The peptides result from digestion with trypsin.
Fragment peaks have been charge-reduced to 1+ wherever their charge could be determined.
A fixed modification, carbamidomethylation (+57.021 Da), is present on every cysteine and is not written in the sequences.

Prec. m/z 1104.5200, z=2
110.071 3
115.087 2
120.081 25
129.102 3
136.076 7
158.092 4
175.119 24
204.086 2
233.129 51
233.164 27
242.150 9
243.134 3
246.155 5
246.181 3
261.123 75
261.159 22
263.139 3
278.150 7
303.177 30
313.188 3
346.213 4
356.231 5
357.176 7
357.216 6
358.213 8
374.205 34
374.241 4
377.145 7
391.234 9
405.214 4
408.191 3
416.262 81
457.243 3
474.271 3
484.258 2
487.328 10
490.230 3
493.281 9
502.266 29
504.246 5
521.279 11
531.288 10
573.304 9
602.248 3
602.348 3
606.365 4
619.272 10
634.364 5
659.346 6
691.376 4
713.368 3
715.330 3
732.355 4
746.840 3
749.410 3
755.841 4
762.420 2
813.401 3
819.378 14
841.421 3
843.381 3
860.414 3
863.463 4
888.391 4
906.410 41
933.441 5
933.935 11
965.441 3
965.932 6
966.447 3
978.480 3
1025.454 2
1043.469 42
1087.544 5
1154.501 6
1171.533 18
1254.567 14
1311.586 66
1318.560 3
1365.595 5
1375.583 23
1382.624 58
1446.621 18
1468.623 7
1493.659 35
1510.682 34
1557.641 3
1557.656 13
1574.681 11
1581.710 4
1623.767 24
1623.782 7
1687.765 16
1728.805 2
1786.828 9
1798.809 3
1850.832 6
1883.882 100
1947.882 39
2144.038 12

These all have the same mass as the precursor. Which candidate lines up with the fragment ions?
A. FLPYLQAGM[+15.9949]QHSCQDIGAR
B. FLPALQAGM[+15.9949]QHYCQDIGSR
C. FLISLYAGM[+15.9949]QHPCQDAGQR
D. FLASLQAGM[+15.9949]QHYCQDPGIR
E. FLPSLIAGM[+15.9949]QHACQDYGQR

Final answer: A, FLPYLQAGM[+15.9949]QHSCQDIGAR.

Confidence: 99%
Matched peaks:
110.071  imm. H
120.081  imm. F
136.076  imm. Y
158.092  y(1)-NH3
175.119  y(1)
233.129  internal-PY-CO
233.164  a(2)
242.150  internal-LQ
246.155  y(2)
261.123  internal-PY
261.159  b(2)
303.177  y(3)
313.188  internal-LQA
357.176  internal-QDI
358.213  b(3)
374.205  internal-LPY
405.214  internal-YLQ
416.262  y(4)
493.281  a(4)
502.266  internal-PYLQ
521.279  b(4)
531.288  y(5)
573.304  internal-PYLQA
606.365  a(5)
634.364  b(5)
659.346  y(6)
762.420  b(6)
819.378  y(7)
888.391  y(8)-H2O
906.410  y(8)
965.441  y(17)-H2O++
965.932  y(17)-NH3++
1025.454  y(9)-H2O
1043.469  y(9)
1154.501  y(10)-NH3
1171.533  y(10)
1254.567  y(11)-CH4SO
1311.586  y(12)-CH4SO
1318.560  y(11)
1375.583  y(12)
1382.624  y(13)-CH4SO
1446.621  y(13)
1510.682  y(14)-CH4SO
1557.656  y(14)-NH3
1574.681  y(14)
1623.767  y(15)-CH4SO
1687.765  y(15)
1786.828  y(16)-CH4SO
1850.832  y(16)
1883.882  y(17)-CH4SO
1947.882  y(17)